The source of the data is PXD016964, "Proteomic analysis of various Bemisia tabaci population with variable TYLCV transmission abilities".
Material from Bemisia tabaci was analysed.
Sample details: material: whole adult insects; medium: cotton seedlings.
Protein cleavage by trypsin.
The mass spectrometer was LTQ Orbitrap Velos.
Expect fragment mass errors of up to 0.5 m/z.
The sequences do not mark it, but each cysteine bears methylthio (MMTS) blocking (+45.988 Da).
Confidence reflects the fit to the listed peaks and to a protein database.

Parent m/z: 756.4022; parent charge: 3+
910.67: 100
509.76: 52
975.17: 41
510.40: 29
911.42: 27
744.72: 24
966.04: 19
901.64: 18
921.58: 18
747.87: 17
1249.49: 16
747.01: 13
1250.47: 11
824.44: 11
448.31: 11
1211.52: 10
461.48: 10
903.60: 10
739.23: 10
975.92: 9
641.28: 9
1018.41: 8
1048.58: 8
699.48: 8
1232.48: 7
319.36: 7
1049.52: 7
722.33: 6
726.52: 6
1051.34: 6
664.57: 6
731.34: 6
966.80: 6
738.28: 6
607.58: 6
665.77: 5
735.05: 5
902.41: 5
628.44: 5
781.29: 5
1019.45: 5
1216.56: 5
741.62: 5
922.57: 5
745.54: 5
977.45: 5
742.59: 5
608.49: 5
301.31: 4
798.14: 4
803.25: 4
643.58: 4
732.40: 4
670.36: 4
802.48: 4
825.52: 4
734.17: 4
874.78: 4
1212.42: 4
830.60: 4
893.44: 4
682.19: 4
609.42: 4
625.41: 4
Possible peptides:
- NGFEPQGAHLPTPPPVPEAIAK, 99%
Modifications: none | Protein match: Cuticular protein (BEMITA_LOCUS6317, A0A9P0C9G8) | Position in protein: 94-115 | Observed mass: 2266.185 Da | Residues the ladder does not order: N1-G2, P5-Q6, G7-A8, H9-L10, P11-T12, P15-V16, P17-K22
Annotated peaks:
910.67: 100 (y18++)
509.76: 52 (y10++)
975.17: 41 (y19++)
510.40: 29 (?)
911.42: 27 (?)
744.72: 24 (?)
966.04: 19 (y19-H2O++)
901.64: 18 (y18-H2O++)
921.58: 18 (y9)
747.87: 17 (?)
1249.49: 16 (b12)
747.01: 13 (?)
1250.47: 11 (b12 isotope)
824.44: 11 (y8)
448.31: 11 (b4)
1211.52: 10 (?)
461.48: 10 (y9++)
903.60: 10 (y9-H2O)
739.23: 10 (?)
975.92: 9 (?)
641.28: 9 (?)
1018.41: 8 (y10)
1048.58: 8 (y20++)
699.48: 8 (?)
1232.48: 7 (?)
319.36: 7 (?)
1049.52: 7 (?)
722.33: 6 (b14++)
726.52: 6 (?)
1051.34: 6 (b10)
664.57: 6 (?)
731.34: 6 (?)
966.80: 6 (?)
738.28: 6 (?)
607.58: 6 (?)
665.77: 5 (?)
735.05: 5 (?)
902.41: 5 (?)
628.44: 5 (y6)
781.29: 5 (?)
1019.45: 5 (y10 isotope)
1216.56: 5 (y12)
741.62: 5 (?)
922.57: 5 (y9 isotope)
745.54: 5 (?)
977.45: 5 (?)
742.59: 5 (?)
608.49: 5 (?)
301.31: 4 (?)
798.14: 4 (y16++)
803.25: 4 (?)
643.58: 4 (?)
732.40: 4 (?)
670.36: 4 (?)
802.48: 4 (?)
825.52: 4 (y8 isotope)
734.17: 4 (y14++)
874.78: 4 (?)
1212.42: 4 (?)
830.60: 4 (?)
893.44: 4 (?)
682.19: 4 (?)
609.42: 4 (?)
625.41: 4 (b12++)